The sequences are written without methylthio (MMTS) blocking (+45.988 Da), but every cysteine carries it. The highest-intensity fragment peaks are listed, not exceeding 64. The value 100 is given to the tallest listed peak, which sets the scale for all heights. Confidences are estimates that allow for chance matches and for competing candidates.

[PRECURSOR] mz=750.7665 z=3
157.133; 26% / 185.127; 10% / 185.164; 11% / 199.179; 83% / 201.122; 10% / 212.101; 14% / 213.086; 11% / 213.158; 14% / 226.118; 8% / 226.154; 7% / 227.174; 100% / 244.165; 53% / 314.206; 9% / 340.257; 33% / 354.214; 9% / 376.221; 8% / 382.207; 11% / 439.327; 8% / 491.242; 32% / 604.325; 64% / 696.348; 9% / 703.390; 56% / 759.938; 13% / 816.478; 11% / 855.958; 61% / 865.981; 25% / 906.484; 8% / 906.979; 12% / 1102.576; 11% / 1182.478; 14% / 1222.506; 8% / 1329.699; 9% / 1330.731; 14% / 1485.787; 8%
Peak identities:
b2: 227.174
a2: 199.179
y18(2+): 855.958
y2: 244.165
b3: 340.257
LA-CO internal: 157.133
IV internal: 213.158
y19(2+) M+1: 906.979
y10: 1102.576
PGAGV internal: 382.207
IV-CO internal: 185.164
VT internal: 201.122
LA internal: 185.127
y13: 1329.699
IVT internal: 314.206
b4: 439.327
y15: 1485.787
y19(2+): 906.484
PGA internal: 226.118
y2-H2O: 226.154
Interpretation: ILIVTPGAGVGGLSHTLATTFPK
Est. probability: 0.90
Mods: none
Theoretical neutral mass: 2249.2784 Da
Precursor error: -0.3 ppm
Intensity explained: 63%
Protein match: Uncharacterized protein YMR209C (YMR209C, Q03648)
Organism: Saccharomyces cerevisiae
Observed mass: 2249.278 Da
Residues whose order the peaks leave open: P6-A8, G9-V10, G11-L13, S14-F21, P22-K23

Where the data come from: Species: Saccharomyces cerevisiae. Recorded for this sample: material: whole cell lysate, affinity pulldown eluate; medium: YPD; time: mid-exponential phase. The protein sample was treated with trypsin for digestion. Spectra were acquired on Q Exactive.